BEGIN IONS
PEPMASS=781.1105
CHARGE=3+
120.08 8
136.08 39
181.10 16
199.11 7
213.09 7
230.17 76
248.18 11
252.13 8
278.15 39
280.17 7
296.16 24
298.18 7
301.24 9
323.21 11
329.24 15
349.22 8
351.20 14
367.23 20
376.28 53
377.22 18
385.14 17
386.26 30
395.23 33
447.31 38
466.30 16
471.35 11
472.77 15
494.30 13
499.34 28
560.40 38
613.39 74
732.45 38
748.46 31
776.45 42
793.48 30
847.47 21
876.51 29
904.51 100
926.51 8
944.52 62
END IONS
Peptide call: [TMT6plex]-VGINYQPPTVVPN[Deamidated]GDLAK[TMT6plex]
ID confidence: very high
Theoretical neutral mass: 2340.3095 Da
Mass error: +0.1 ppm
Backbone bonds with an ion: 12 of 17
Observed mass: 2340.310 Da
Stretches of unproven order: P7-V11, G14-D15
Peak identities: 136.08 -> imm. Y, 181.10 -> int. PT-H2O, 199.11 -> int. PT, 213.09 -> int. PN[Deamidated], 230.17 -> tag ion, 278.15 -> int. PPT-H2O, 280.17 -> int. PTV-H2O, 296.16 -> int. PPT, 298.18 -> int. PTV, 301.24 -> a1, 329.24 -> b1, 376.28 -> y1, 385.14 -> int. PN[Deamidated]GD, 386.26 -> b2, 395.23 -> int. PPTV, 447.31 -> y2, 471.35 -> a3, 472.77 -> y7^2, 494.30 -> int. PPTVV, 499.34 -> b3, 560.40 -> y3, 613.39 -> b4, 732.45 -> y5, 748.46 -> a5, 776.45 -> b5, 847.47 -> y6, 876.51 -> a6, 904.51 -> b6, 926.51 -> y7-H2O, 944.52 -> y7

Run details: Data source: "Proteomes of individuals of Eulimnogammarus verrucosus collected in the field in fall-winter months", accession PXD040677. Sample conditions: organism: Eulimnogammarus verrucosus; material: whole body; setting: lake littoral, field collected. Protease for the digest: trypsin. The mass spectrometer was Q Exactive HF. These are deconvoluted peaks, so an ion of higher charge, the precursor included, can appear at its 1+ m/z.